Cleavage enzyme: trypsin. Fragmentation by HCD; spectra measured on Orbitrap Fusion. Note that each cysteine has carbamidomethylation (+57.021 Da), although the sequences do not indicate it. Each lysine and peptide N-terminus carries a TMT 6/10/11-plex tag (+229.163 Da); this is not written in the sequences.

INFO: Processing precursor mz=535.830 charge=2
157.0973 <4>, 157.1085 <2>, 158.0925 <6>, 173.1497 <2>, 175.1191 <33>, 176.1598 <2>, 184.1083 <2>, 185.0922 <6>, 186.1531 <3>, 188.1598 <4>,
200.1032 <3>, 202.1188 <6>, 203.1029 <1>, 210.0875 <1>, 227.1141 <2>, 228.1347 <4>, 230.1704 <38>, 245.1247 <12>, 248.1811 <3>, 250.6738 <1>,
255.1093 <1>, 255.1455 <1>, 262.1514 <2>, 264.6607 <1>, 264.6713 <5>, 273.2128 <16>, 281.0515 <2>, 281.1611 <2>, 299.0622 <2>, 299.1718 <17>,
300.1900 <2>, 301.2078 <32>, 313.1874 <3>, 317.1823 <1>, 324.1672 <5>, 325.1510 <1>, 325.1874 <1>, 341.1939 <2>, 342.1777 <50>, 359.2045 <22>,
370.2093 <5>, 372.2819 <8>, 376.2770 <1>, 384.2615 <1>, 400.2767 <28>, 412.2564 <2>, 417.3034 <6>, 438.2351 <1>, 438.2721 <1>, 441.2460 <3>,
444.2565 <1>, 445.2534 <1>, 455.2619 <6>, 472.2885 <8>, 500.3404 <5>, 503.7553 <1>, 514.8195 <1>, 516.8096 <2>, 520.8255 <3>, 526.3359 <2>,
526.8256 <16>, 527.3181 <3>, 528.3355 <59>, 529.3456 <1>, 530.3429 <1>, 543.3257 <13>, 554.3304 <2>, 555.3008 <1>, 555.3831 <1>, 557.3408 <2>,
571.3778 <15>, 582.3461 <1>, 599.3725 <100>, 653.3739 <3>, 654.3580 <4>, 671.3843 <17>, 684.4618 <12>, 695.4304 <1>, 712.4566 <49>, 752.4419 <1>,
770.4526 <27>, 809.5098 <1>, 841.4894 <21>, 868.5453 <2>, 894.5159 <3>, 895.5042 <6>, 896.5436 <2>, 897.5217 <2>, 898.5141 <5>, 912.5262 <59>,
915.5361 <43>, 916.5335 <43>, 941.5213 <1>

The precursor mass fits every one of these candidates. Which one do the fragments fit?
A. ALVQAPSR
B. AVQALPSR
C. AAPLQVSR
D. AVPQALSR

Candidate B: AVQALPSR. Ion types: b and y; matched: 8 for A, 14 for B, 6 for C and 8 for D.

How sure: confident
Fragment assignments: 599.3725 -> b_4, 528.3355 -> b_3, 342.1777 -> y_3-NH3, 712.4566 -> b_5, 230.1704 -> whole tag, 175.1191 -> y_1, 301.2078 -> b_1, 400.2767 -> b_2, 770.4526 -> y_7, 359.2045 -> y_3, 299.1718 -> internal-VQA, 671.3843 -> y_6, 526.8256 -> parent-H2O^2, 273.2128 -> a_1, 571.3778 -> a_4, 543.3257 -> y_5, 684.4618 -> a_5, 245.1247 -> y_2-NH3, 372.2819 -> a_2, 472.2885 -> y_4, 185.0922 -> internal-PS, 158.0925 -> y_1-NH3, 455.2619 -> y_4-NH3, 500.3404 -> a_3, 157.0973 -> internal-PS-CO, 228.1347 -> y_4-NH3^2, 654.3580 -> y_6-NH3, 313.1874 -> internal-QAL, 527.3181 -> parent-NH3^2, 653.3739 -> y_6-H2O, 200.1032 -> internal-QA, 412.2564 -> internal-VQAL, 896.5436 -> b_7, 341.1939 -> y_3-H2O, 262.1514 -> y_2, 868.5453 -> a_7, 157.1085 -> y_1-H2O, 809.5098 -> b_6, 582.3461 -> b_4-NH3, 695.4304 -> b_5-NH3, 752.4419 -> y_7-H2O